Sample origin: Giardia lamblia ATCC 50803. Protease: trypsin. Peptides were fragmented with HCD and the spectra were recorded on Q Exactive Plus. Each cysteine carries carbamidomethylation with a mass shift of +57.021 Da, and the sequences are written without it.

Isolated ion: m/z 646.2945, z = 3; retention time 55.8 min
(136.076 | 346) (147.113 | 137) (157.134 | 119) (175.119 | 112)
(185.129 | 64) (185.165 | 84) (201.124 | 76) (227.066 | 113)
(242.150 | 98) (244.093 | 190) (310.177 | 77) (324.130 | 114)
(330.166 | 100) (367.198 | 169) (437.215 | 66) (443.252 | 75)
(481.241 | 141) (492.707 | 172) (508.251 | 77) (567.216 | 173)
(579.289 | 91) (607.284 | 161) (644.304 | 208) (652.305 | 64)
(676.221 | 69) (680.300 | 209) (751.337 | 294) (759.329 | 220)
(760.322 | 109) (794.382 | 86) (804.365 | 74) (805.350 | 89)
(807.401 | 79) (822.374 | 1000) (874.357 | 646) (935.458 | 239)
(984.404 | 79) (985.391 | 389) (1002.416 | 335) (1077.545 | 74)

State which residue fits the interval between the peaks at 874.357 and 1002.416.
The observed gap, 128.059, agrees with the residue mass of glutamine (Q), 128.059.

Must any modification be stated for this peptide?
No, none.

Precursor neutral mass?
With 1.00728 as the proton mass, (m/z − 1.00728) × 3 = 1935.862 Da.

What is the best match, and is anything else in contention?
DQGEHIAAIQDDYNGYK
Match confidence: 0.99
Other possibilities: none

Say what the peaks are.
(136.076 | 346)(imm. Y) (147.113 | 137)(y1) (157.134 | 119)(internal-IA-CO) (175.119 | 112)(unassigned)
(185.129 | 64)(internal-IA) (185.165 | 84)(unassigned) (201.124 | 76)(unassigned) (227.066 | 113)(b2-NH3)
(242.150 | 98)(internal-IQ) (244.093 | 190)(b2) (310.177 | 77)(y2) (324.130 | 114)(internal-GEH)
(330.166 | 100)(unassigned) (367.198 | 169)(y3) (437.215 | 66)(internal-GEHI) (443.252 | 75)(unassigned)
(481.241 | 141)(y4) (492.707 | 172)(y8-H2O^2) (508.251 | 77)(unassigned) (567.216 | 173)(b5)
(579.289 | 91)(unassigned) (607.284 | 161)(unassigned) (644.304 | 208)(y5) (652.305 | 64)(a6)
(676.221 | 69)(unassigned) (680.300 | 209)(b6) (751.337 | 294)(b7) (759.329 | 220)(y6)
(760.322 | 109)(unassigned) (794.382 | 86)(a8) (804.365 | 74)(b8-H2O) (805.350 | 89)(b8-NH3)
(807.401 | 79)(unassigned) (822.374 | 1000)(b8) (874.357 | 646)(y7) (935.458 | 239)(b9)
(984.404 | 79)(y8-H2O) (985.391 | 389)(y8-NH3) (1002.416 | 335)(y8) (1077.545 | 74)(unassigned)

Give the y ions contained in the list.
y1, y2, y3, y4, y5, y6, y7 and y8.